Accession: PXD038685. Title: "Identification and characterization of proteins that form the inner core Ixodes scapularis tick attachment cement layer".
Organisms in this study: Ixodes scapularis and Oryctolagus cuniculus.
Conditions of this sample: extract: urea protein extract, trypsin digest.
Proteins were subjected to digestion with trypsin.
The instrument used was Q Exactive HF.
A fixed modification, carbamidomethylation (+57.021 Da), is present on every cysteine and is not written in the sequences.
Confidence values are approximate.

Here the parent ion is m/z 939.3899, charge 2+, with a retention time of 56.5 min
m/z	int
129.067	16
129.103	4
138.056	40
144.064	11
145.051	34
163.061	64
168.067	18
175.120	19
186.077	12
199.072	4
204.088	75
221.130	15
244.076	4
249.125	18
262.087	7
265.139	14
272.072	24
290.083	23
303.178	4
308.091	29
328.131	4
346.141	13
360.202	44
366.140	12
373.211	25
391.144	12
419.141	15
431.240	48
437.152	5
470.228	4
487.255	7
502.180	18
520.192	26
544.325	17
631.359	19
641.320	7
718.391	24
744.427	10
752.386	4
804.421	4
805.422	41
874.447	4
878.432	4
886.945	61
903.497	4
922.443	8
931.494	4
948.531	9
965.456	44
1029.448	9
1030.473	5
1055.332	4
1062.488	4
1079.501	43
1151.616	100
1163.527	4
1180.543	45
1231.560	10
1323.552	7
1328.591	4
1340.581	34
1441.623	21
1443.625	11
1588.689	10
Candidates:
1) ECFTCTNCSSSLAGQR, very high
PTMs: only the fixed ones; Precursor mass error: +8.0 ppm; Order taken from the database: E1-C2
Peak labels:
m/z 431.24: y4
m/z 1180.54: y11
m/z 965.46: y9
m/z 360.20: y3
m/z 1079.50: y10
m/z 805.42: y8
m/z 1340.58: y12
m/z 520.19: b4-H2O
m/z 718.39: y7
m/z 272.07: b2-H2O
m/z 290.08: b2
m/z 1441.62: y13
m/z 631.36: y6
m/z 175.12: y1
m/z 249.13: internal-FT
m/z 544.33: y5
m/z 129.07: internal-AG
m/z 419.14: b3-H2O
m/z 221.13: internal-FT-CO
m/z 1588.69: y14
m/z 1323.55: y12-NH3
m/z 262.09: a2
m/z 437.15: b3
m/z 303.18: y2
m/z 1163.53: y11-NH3